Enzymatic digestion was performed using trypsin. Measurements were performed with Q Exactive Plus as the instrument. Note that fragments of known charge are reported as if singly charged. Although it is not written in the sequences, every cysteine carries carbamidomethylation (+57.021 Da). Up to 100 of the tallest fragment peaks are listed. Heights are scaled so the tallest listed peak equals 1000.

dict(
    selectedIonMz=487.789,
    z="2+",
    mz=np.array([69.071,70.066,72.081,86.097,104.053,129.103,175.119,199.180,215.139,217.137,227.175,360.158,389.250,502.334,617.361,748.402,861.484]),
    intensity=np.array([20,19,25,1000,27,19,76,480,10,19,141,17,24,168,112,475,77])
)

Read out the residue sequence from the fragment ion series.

The neutral mass calculated from the precursor m/z 487.789 and charge 2+ is 973.563 Da.

y ladder from the C-terminus, baseline water + proton = 19.018:
y1 175.119: +156.101 = R
y3 389.250: +214.131 = possibly L/I + T
y4 502.334: +113.084 = L/I
y5 617.361: +115.027 = D
y6 748.402: +131.041 = M
y7 861.484: +113.082 = L/I
The gap from the last y ion to the whole peptide (MH+) is 113.09, which corresponds to L/I

These singly charged ions give only part of the sequence: LLMDL(214.131 Da)R. L = Leu or Ile.

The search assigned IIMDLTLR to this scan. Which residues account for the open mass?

214.131 = TL (calculated 214.132)
The peptide's calculated mass is 973.563 Da.

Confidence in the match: near certain, 99%
Peak identities: 86.097 is imm(L/I); 104.053 is imm(M); 175.119 is y1; 199.180 is a2; 215.139 is internal-LT; 227.175 is b2; 360.158 is internal-IMD; 389.250 is y3; 502.334 is y4; 617.361 is y5; 748.402 is y6; 861.484 is y7